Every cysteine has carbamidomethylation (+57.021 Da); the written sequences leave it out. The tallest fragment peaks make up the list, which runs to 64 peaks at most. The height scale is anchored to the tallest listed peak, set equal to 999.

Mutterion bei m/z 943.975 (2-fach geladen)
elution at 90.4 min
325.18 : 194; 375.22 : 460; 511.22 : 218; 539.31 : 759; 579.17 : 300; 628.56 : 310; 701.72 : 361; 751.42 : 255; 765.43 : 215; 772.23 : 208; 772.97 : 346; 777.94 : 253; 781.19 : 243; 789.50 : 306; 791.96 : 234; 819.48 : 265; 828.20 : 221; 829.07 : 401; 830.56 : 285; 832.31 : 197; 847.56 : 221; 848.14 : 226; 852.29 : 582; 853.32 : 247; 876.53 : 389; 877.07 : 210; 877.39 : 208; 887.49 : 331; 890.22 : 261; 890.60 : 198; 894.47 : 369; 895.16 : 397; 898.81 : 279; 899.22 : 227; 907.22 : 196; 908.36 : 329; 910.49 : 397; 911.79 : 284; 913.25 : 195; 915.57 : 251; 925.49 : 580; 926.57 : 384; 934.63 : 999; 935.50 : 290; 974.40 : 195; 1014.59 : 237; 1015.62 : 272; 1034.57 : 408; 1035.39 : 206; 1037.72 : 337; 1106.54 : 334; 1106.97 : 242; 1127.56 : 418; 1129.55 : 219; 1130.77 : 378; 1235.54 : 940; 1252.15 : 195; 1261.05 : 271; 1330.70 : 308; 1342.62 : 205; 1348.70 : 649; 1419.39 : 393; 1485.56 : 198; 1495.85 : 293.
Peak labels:
375.22 y3 +VTR
876.53 y7
1106.54 y9 +ET
1235.54 y10 +E
1348.70 y11 +L
887.49 y15^2
539.31 b5
910.49 b8 +LEE
765.43 y13-H2O^2
511.22 a5
Suggested sequence: IPEQALEETEMIQVTR, probability 99%
PTMs: none | Share of listed intensity explained: 23% | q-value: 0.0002 | Protein's organism: Prymnesium parvum | Measured neutral mass: 1885.935 Da | Residues whose order the peaks leave open: P2-A5, E10-Q13, V14-R16

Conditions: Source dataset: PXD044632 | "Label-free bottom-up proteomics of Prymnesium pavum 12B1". In terms of species, the sample is from Prymnesium parvum. Recorded for this sample: strain: 12B1; material: lyophilized cell pellet; extract: tryptic peptides (urea/SDS lysate). Proteolytic enzyme: trypsin. Fragmentation: CID; instrument: Orbitrap Fusion. Fragments were measured at unit resolution, so match them within 0.5 m/z.